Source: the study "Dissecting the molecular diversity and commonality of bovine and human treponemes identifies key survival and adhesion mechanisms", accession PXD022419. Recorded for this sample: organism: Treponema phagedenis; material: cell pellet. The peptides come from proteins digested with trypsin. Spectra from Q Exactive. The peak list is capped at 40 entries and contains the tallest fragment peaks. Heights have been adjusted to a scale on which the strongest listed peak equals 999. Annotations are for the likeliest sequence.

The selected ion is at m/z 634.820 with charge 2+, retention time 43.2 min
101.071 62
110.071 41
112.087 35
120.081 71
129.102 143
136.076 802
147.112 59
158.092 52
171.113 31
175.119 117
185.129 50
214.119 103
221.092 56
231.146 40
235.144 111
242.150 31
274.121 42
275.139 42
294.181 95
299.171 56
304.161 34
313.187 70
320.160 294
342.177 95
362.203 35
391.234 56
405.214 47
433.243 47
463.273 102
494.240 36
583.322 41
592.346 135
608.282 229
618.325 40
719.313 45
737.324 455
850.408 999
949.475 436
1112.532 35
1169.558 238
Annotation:
immonium R-NH3 112.09
a2 129.10
immonium Y 136.08
y1-NH3 158.09
y1 175.12
internal-GY 221.09
b3 320.16
internal-GYVL 433.24
y4 494.24
y5 608.28
y6-H2O 719.31
y6 737.32
y7 850.41
y8 949.48
y9 1112.53
y10 1169.56
Peptide: VGYVLENTMSR
Estimated confidence: 99%
Bond coverage: 8 of 10
Stretches of unproven order: T8-S10